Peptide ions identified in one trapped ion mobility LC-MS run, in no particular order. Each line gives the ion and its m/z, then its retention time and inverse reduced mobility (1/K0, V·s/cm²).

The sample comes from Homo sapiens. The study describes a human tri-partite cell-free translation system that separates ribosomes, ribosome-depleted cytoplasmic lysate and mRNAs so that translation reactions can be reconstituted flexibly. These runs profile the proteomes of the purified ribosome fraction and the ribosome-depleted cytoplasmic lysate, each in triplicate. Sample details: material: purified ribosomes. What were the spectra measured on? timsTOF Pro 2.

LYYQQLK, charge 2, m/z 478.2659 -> 1/K0 0.814, RT 37.1 min
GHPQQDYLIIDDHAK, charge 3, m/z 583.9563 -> 1/K0 0.837, RT 40.3 min
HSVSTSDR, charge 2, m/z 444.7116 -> 1/K0 0.757, RT 5.7 min
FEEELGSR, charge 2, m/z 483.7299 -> 1/K0 0.803, RT 28.4 min
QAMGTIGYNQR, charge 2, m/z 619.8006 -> 1/K0 0.914, RT 31.5 min
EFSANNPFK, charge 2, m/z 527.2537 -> 1/K0 0.829, RT 48.3 min
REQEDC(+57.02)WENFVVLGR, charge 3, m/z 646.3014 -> 1/K0 0.820, RT 78.7 min
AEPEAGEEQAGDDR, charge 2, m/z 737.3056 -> 1/K0 0.946, RT 13.4 min
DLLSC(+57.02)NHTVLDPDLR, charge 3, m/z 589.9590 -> 1/K0 0.851, RT 71.9 min
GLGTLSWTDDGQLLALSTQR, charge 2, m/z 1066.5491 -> 1/K0 1.202, RT 101.1 min
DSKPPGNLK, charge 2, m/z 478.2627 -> 1/K0 0.829, RT 11.8 min
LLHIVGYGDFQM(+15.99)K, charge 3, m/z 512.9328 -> 1/K0 0.793, RT 64.2 min
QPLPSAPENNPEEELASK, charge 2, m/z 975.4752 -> 1/K0 1.146, RT 56.3 min
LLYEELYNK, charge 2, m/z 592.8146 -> 1/K0 0.931, RT 62.2 min
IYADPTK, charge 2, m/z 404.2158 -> 1/K0 0.752, RT 18.7 min
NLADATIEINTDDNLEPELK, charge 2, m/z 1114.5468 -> 1/K0 1.220, RT 84.0 min
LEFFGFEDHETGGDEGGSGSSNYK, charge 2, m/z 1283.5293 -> 1/K0 1.246, RT 72.4 min
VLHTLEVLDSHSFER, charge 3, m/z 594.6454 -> 1/K0 0.907, RT 61.5 min
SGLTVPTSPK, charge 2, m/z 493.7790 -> 1/K0 0.842, RT 39.0 min
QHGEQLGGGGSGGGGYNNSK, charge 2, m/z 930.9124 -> 1/K0 1.060, RT 11.1 min
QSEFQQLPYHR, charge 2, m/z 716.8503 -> 1/K0 0.969, RT 41.1 min
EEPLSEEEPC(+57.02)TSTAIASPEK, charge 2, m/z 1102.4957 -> 1/K0 1.188, RT 53.8 min
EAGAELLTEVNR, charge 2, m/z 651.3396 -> 1/K0 0.935, RT 57.4 min
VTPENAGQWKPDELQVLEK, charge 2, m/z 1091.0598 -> 1/K0 1.212, RT 69.8 min
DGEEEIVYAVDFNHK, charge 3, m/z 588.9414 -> 1/K0 0.851, RT 70.9 min
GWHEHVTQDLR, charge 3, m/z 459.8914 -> 1/K0 0.757, RT 25.6 min
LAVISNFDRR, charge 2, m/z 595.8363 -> 1/K0 0.937, RT 52.2 min
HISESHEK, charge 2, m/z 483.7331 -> 1/K0 0.802, RT 0.8 min
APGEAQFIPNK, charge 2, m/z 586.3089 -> 1/K0 0.901, RT 42.8 min
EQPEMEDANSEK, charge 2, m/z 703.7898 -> 1/K0 0.930, RT 16.5 min
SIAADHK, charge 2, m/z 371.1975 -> 1/K0 0.720, RT 6.4 min
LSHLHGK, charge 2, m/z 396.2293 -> 1/K0 0.756, RT 4.9 min
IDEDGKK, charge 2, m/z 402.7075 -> 1/K0 0.743, RT 2.8 min
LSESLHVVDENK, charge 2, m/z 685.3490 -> 1/K0 0.981, RT 34.5 min
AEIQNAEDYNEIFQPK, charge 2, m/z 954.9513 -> 1/K0 1.115, RT 68.8 min
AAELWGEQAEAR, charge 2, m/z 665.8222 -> 1/K0 0.940, RT 45.6 min
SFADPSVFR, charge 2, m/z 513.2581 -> 1/K0 0.818, RT 58.8 min
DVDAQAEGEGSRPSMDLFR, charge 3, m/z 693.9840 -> 1/K0 0.862, RT 62.4 min
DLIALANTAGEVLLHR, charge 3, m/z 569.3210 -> 1/K0 0.841, RT 104.5 min
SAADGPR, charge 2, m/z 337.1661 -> 1/K0 0.670, RT 6.3 min
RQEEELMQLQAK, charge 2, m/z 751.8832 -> 1/K0 1.022, RT 38.8 min
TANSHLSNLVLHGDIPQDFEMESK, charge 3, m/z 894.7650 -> 1/K0 1.011, RT 73.4 min